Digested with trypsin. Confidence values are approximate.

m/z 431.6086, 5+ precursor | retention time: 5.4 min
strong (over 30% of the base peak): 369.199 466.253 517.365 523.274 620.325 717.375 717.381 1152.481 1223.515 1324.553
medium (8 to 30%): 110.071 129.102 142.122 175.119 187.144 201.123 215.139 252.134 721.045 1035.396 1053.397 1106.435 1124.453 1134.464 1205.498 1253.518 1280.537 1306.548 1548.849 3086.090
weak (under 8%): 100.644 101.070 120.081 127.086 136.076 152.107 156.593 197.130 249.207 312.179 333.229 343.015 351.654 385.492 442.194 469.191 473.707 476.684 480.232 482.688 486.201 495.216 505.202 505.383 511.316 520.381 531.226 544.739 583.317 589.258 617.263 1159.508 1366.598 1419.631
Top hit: LTVASHEEM(+15.99)HNTAPPGPGHR - 0.90
Bond coverage: 9 of 19; Neutral mass: 2153.007 Da
Annotation:
mz,ion
110.07,imm H
156.59,y2(2+)
175.12,y1
187.14,a2
197.13,b2-H2O
201.12,internal TV
215.14,b2
252.13,internal PPG
312.18,y2
369.20,y3
466.25,y4
523.27,y5
620.33,y6
717.38,y7
1366.60,b12
1419.63,b13-H2O